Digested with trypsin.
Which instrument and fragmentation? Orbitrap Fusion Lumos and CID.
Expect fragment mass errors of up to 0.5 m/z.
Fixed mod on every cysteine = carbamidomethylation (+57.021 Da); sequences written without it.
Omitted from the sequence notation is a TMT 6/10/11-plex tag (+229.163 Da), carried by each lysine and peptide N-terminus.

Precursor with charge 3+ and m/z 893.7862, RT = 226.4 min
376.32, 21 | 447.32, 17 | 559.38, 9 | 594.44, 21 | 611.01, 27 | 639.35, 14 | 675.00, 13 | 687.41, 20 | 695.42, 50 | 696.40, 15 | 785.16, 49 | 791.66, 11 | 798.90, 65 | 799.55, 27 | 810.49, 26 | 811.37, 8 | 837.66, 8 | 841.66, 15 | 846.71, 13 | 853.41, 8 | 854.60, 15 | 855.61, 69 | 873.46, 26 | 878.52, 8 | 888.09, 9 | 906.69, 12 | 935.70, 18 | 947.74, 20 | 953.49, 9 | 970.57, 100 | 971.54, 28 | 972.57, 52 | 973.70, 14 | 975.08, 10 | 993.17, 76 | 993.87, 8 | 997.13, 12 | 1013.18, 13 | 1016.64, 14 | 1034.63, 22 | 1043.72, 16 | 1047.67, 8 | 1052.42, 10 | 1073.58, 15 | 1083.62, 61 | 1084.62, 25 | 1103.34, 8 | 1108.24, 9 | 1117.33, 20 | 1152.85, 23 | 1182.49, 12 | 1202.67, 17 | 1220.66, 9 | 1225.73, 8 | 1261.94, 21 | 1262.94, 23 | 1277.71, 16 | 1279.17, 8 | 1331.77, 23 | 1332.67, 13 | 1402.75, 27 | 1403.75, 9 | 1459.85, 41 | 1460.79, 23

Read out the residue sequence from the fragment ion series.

At charge 3+, a precursor m/z of 893.7862 gives a neutral mass of 2678.337 Da.

Here is the y series, read from the C-terminus and starting from water plus a proton (19.018):
y1 376.32: +357.30 = K(+229.16)
y2 447.32: +71.00 = A
y3 594.44: +147.12 = F
y4 695.42: +100.98 = T
y5 810.49: +115.07 = D
y6 970.57: +160.08 = C(+57.02)
y7 1083.62: +113.05 = L/I
y8 1220.66: +137.04 = H
y9 1277.71: +57.05 = G
From the end of the y ladder to the whole peptide (MH+): 1401.63 = an unassigned stretch

Stepping through the b ions from the N-terminus, beginning from a proton (1.007):
b? 559.38: +558.37 = an unassigned stretch
b? 687.41: +128.03 = Q
b? 873.46: +186.05 = W
b? 972.57: +99.11 = V
b? 1073.58: +101.01 = T
b? 1202.67: +129.09 = E
b? 1331.77: +129.10 = E
b? 1402.75: +70.98 = A
b? 1459.85: +57.10 = G

These singly charged ions give only part of the sequence: (558.37 Da)QWVTEEAGHLCDTFAK. Leu and Ile weigh the same, so both are written L.

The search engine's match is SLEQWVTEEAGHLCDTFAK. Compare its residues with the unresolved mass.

The gap of 558.37 is [TMT6plex]-SLE, calculated 558.322.
Total: 2678.342 Da calculated, 2678.337 Da from the precursor.

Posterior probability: 99%
Assigned peaks: 376.32 (y1), 447.32 (y2), 594.44 (y3), 695.42 (y4), 810.49 (y5), 970.57 (y6), 1083.62 (y7), 1220.66 (y8), 611.01 (y8^2), 1277.71 (y9), 639.35 (y9^2), 675.00 (y10^2), 854.60 (y13^2), 997.13 (y15^2), 559.38 (b3), 687.41 (b4), 873.46 (b5), 972.57 (b6), 1073.58 (b7), 1202.67 (b8), 1331.77 (b9), 1402.75 (b10), 1459.85 (b11), 798.90 (b12^2), 855.61 (b13^2), 935.70 (b14^2), 993.17 (b15^2), 1043.72 (b16^2), 1152.85 (b18^2), 953.49 (y6-17), 846.71 (b13-18^2), 1034.63 (b16-18^2), 1108.24 (b17-18^2), 888.09 (precursor-18^3), 696.40 (y4 13C), 811.37 (y5 13C), 971.54 (y6 13C), 973.70 (b6 13C), 1084.62 (y7 13C), 1332.67 (b9 13C), 1403.75 (b10 13C), 1460.79 (b11 13C)